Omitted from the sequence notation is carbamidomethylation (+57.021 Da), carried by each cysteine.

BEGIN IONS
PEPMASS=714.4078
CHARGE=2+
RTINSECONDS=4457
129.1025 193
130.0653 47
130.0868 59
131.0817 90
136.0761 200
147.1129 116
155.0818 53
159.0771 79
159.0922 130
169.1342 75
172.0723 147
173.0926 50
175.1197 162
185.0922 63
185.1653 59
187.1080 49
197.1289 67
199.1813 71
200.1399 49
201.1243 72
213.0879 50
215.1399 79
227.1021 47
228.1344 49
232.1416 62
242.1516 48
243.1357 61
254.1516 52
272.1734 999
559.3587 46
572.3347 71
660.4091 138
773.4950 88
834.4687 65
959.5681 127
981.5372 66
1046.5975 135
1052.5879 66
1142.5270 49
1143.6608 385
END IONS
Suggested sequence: GNLPSWLTGTLIR
Reliability: secure, 99%
Modified residues: none; Elemental formula: C65H106N18O18; Calculated mass: 1426.7932 Da; Share of listed intensity explained: 32%; Backbone bonds with an ion: 8 of 12; Measured neutral mass: 1426.801 Da; Order taken from the database: G1-N2, G9-I12
Ion assignments: 175.1197 (y1 +R), 559.3587 (y5), 660.4091 (y6 +T), 773.4950 (y7 +L), 959.5681 (y8 +W), 1046.5975 (y9 +S), 1143.6608 (y10 +P), 572.3347 (y10^2+), 172.0723 (b2 +GN), 159.0922 (W immonium)

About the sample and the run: Digestion of the proteins employed trypsin. The spectra were recorded on Orbitrap Fusion Lumos.